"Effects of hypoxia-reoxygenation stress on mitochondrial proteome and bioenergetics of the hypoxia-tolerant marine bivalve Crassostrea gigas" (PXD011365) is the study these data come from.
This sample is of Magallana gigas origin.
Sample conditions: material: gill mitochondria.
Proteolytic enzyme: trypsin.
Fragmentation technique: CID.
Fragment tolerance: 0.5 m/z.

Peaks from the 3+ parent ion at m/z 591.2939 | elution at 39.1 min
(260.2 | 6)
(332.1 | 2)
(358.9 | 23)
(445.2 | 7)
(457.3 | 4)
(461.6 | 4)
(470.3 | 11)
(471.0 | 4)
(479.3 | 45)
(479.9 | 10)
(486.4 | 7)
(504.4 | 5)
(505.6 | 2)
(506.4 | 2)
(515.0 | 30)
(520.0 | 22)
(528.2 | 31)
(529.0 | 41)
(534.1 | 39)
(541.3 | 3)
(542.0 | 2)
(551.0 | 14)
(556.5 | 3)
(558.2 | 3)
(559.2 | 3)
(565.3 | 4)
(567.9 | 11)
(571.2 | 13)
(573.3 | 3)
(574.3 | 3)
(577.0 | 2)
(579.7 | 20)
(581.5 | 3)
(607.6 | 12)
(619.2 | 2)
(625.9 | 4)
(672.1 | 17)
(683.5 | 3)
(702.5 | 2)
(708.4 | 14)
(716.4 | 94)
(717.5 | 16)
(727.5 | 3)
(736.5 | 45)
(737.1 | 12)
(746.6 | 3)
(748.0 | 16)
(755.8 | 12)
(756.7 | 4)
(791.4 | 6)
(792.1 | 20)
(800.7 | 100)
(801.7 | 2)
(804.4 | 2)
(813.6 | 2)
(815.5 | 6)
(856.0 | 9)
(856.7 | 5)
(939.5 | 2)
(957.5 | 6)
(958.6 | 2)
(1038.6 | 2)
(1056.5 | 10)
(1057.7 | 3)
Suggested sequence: ATQEEIERVPDDELK - 0.99
PTMs: none | Molecular formula: C74H122N20O30 | Monoisotopic mass: 1770.8636 Da | Explained intensity: 68% | Bonds covered: 10 of 14 | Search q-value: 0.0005
Assigned peaks: 260.2: y(2) | 358.9: y(6)++ | 470.3: b(8)-H2O++ | 479.3: b(8)++ | 504.4: y(4) | 505.6: y(4) iso1 | 520.0: b(9)-H2O++ | 529.0: b(9)++ | 534.1: y(13)+++ | 551.0: y(9)++ | 559.2: b(5) | 567.9: y(14)+++ | 607.6: y(10)++ | 619.2: y(5) | 672.1: y(11)++ or b(6) | 716.4: y(6) | 717.5: y(6) iso1 | 736.5: y(12)++ | 748.0: b(13)-H2O++ | 800.7: y(13)++ | 815.5: y(7) | 939.5: b(8)-H2O | 957.5: b(8) | 958.6: b(8) iso1 | 1056.5: b(9) | 1057.7: b(9) iso1